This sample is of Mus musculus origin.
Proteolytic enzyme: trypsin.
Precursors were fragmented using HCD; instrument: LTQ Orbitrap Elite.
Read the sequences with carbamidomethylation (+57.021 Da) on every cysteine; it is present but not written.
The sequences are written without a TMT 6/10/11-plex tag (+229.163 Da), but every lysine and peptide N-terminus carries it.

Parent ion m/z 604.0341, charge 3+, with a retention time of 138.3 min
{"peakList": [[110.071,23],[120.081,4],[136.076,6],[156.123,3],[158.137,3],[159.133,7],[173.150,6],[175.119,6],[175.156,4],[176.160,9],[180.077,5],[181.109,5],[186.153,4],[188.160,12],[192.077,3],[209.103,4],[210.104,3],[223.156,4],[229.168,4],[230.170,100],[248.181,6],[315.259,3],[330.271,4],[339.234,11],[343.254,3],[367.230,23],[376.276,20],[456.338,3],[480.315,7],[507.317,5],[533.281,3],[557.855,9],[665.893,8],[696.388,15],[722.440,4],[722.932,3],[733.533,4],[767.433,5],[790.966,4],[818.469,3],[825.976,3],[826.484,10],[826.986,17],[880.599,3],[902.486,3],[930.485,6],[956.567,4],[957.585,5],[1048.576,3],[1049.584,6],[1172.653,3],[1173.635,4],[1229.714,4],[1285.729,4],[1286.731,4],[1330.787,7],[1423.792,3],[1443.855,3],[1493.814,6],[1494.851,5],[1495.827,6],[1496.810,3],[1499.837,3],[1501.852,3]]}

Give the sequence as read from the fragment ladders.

The precursor at m/z 604.0341, charge 3+, has a neutral mass of 1809.080 Da.

From a start of water plus a proton (19.018), the y ions read from the C-terminal end:
y1 376.276: +357.258 = K(+229.16)
y2 733.533: +357.257 = K(+229.16)
y3 880.599: +147.066 = F
y? 1229.714: +349.115 = a stretch that the mass alone does not identify
y? 1443.855: +214.141 = a gap, perhaps L/I + T
Remaining mass between the last y ion and MH+: 366.23 = H with the terminal +229.16

The b series is read from the N-terminus and starts from a proton (1.007):
b1 367.230: +366.223 = H with the terminal +229.16
b2 480.315: +113.085 = L/I
b4 696.388: +216.073 = a gap, perhaps D + T, or E + S
b5 767.433: +71.045 = A
b6 930.485: +163.052 = Y
Remaining mass between the last b ion and MH+ - H2O: 861.59 = a stretch that the mass alone does not identify

The complement of y 1229.714 lies 101.07 from b 480.315: T
The complement of y 1229.714 lies 115.01 from b 696.388: D

The match is the peptide HLTDAYFKK. Its calculated mass is 1809.076 Da. Caveat: nothing in these steps tells L from I.

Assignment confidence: 99%
Assigned peaks: {"376.276": "y1", "733.533": "y2", "880.599": "y3", "557.855": "y5²⁺", "1229.714": "y6", "1330.787": "y7", "665.893": "y7²⁺", "1443.855": "y8", "722.440": "y8²⁺", "367.230": "b1", "480.315": "b2", "696.388": "b4", "767.433": "b5", "930.485": "b6", "339.234": "a1", "110.071": "immonium H", "120.081": "immonium F", "136.076": "immonium Y", "230.170": "cleaved tag"}